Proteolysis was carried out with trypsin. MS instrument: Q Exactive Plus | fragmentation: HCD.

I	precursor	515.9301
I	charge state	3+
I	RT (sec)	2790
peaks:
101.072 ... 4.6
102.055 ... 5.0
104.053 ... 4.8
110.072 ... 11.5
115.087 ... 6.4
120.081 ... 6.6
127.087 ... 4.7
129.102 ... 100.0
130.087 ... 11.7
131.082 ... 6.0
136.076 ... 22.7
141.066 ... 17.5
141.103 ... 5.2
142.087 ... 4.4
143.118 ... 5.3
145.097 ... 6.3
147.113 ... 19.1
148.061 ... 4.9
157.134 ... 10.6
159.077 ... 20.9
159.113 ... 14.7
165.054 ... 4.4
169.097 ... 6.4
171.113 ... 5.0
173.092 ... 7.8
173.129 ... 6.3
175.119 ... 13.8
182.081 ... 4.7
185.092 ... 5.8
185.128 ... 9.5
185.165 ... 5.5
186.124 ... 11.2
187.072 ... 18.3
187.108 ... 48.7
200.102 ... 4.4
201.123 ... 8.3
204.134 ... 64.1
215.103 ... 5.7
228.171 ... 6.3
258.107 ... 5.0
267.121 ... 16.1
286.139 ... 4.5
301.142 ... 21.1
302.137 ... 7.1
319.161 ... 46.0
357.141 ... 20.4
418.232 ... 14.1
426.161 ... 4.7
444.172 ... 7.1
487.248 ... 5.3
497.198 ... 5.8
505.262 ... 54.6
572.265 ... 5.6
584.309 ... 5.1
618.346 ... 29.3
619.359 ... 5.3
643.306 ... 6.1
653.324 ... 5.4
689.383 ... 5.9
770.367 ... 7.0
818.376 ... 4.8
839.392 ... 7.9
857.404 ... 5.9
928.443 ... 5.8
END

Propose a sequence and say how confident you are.
ADVKPSGDSALSVDGK
Confidence in the match: 99%

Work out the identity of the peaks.
129.102: y1-18 | 204.134: y2 | 505.262: y5 | 187.108: y2-17 | 319.161: y3 | 618.346: y6 | 159.077: a2 | 357.141: internal-PSGD | 147.113: y1 | 187.072: b2 | 418.232: y4 | 130.087: y1-17 | 186.124: y2-18 | 157.134: internal-AL-28 | 185.128: internal-AL | 201.123: internal-LS | 839.392: b9-18 | 302.137: y3-17 | 444.172: internal-PSGDS | 770.367: b8 | 173.129: internal-LS-28 | 228.171: internal-VK | 689.383: y7 | 857.404: b9 | 928.443: b10 | 185.092: internal-PS | 215.103: internal-DV | 487.248: y5-18 | 286.139: b3

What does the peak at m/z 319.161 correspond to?
The m/z 319.161 peak is y3, meaning the last 3 residues (DGK), charge 1+.

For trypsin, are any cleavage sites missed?
Zero.

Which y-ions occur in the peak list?
y1, y2, y3, y4, y5, y6 and y7.